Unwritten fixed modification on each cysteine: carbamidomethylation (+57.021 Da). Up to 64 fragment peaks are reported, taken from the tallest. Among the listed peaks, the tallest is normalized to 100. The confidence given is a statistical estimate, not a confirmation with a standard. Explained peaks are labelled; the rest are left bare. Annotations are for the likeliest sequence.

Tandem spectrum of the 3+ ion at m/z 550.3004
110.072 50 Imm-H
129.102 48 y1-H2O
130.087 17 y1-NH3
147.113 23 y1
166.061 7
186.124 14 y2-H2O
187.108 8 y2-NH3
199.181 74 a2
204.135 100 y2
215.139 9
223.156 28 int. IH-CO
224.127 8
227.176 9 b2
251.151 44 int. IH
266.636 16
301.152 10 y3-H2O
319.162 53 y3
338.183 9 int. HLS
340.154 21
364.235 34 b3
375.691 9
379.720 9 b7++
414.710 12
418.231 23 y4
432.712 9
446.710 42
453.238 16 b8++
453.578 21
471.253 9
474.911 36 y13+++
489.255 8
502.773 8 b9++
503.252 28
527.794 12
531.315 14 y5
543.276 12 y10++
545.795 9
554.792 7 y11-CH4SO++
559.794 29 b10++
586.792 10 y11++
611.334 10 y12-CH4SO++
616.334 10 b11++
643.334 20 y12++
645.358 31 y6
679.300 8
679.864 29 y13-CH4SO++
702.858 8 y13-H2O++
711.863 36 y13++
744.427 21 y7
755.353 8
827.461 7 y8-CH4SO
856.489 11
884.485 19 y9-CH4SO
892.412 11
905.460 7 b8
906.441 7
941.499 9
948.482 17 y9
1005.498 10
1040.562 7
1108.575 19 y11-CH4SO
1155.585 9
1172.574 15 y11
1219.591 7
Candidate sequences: {"LIHLSHGM(+15.99)VNLVDGK": "99%"}
Modified residues: oxidation on M8; Chemical formula: C72H121N21O21S; Mass error: +1.6 ppm; Explained intensity: 75%; Bond coverage: 13 of 14; Precursor neutral mass: 1647.879 Da

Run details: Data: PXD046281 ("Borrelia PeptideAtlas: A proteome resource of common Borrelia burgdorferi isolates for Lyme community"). The specimen is from Borreliella burgdorferi. Sample conditions: run type: fraction series; strain: B31-5A4; extract: total proteome, high pH reversed-phase fractionation; fraction: fraction 11.